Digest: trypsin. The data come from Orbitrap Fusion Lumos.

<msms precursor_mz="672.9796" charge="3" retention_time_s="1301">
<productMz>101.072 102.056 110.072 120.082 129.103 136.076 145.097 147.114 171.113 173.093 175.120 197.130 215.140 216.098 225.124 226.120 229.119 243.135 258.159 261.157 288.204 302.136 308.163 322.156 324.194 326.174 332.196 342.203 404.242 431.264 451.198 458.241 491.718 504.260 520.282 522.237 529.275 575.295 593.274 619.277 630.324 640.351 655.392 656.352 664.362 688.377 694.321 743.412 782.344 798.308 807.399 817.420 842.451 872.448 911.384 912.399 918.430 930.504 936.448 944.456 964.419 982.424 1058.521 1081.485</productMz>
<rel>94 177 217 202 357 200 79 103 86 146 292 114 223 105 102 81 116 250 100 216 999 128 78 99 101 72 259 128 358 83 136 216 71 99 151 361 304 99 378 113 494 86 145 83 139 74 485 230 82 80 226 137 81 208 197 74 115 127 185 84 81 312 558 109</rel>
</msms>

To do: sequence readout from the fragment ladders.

At charge 3+, a precursor m/z of 672.9796 gives a neutral mass of 2015.917 Da.

Starting from water plus a proton (19.018), the y series reads from the C-terminus:
y1 175.120: +156.102 = R
y2 322.156: +147.036 = M(+15.99)
y3 451.198: +129.042 = E
y4 522.237: +71.039 = A
y5 593.274: +71.037 = A
y6 694.321: +101.047 = T
y7 807.399: +113.078 = L/I
y8 936.448: +129.049 = E
Taking the last y ion from MH+ leaves 1080.48 = an open gap

Take a proton (1.007) as the start and read the b series from the N-terminus:
b? 619.277: +618.270 = an open gap
b? 782.344: +163.067 = Y
b? 911.384: +129.040 = E
b? 982.424: +71.040 = A
b? 1081.485: +99.061 = V

Result: {618.270}YEAVELTAAEM[+15.9949]R, incomplete where a mass is shown. Mass does not tell L from I, so L stands for either.

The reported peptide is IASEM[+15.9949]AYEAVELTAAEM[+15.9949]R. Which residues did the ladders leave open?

IASEM[+15.9949]A accounts for the 618.270 gap (calc. 618.268).
The whole peptide comes to 2015.918 Da, against 2015.917 measured.

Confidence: very high, 99%
Labelled peaks: y6-CH4SO = 630.324 | y6 = 694.321 | y5 = 593.274 | y4 = 522.237 | b9 = 982.424 | y5-CH4SO = 529.275 | y1 = 175.120 | y7-CH4SO = 743.412 | y7 = 807.399 | y4-CH4SO = 458.241 | y8-CH4SO = 872.448 | imm. Y = 136.076 | b8 = 911.384 | y8 = 936.448 | imm. E = 102.056 | y3 = 451.198 | internal VEL = 342.203 | y8-H2O = 918.430 | b6 = 619.277 | b10 = 1081.485 | internal VEL-H2O = 324.194 | y2-CH4SO = 258.159 | y2 = 322.156 | b7 = 782.344 | b9-H2O = 964.419